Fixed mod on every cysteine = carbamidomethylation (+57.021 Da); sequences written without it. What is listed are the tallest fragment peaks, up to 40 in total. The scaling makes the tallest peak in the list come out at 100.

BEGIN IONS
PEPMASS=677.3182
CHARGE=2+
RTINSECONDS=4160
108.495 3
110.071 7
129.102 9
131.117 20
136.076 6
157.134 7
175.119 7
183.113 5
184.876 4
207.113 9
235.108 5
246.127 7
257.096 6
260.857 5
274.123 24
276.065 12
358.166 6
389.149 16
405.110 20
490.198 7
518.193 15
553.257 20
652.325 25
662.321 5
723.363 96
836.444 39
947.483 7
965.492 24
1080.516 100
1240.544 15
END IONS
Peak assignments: 175.119 (y1 +R) | 553.257 (y4 +CAF) | 652.325 (y5 +V) | 723.363 (y6 +A) | 836.444 (y7 +I) | 965.492 (y8 +E) | 1080.516 (y9 +D) | 1240.544 (y10 +C) | 274.123 (b2 +LC) | 389.149 (b3 +D) | 518.193 (b4 +E) | 947.483 (y8-H2O) | 246.127 (a2) | 490.198 (a4) | 276.065 (CD internal) | 405.110 (CDE internal)
Ranked matches:
1. LCDEIAVCAFR (prob. 99%)
Chemical formula: C57H92N16O18S2
Intensity explained: 82%
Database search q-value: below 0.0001
Protein: Replication factor C subunit 5, putative (TGME49_273950, A0A125YX48)
Position in protein: 274-284
Protein's organism: Toxoplasma gondii
Neutral mass: 1352.622 Da

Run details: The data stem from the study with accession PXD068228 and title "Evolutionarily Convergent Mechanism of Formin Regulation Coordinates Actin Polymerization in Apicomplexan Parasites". Sample origin: Toxoplasma gondii ME49. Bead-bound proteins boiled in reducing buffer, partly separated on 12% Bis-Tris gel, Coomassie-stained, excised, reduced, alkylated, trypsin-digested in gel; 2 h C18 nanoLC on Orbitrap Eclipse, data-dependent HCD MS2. Sample details: strain: ME49; extract: in-gel tryptic digest. Proteolysis: trypsin. Instrument | Orbitrap Eclipse.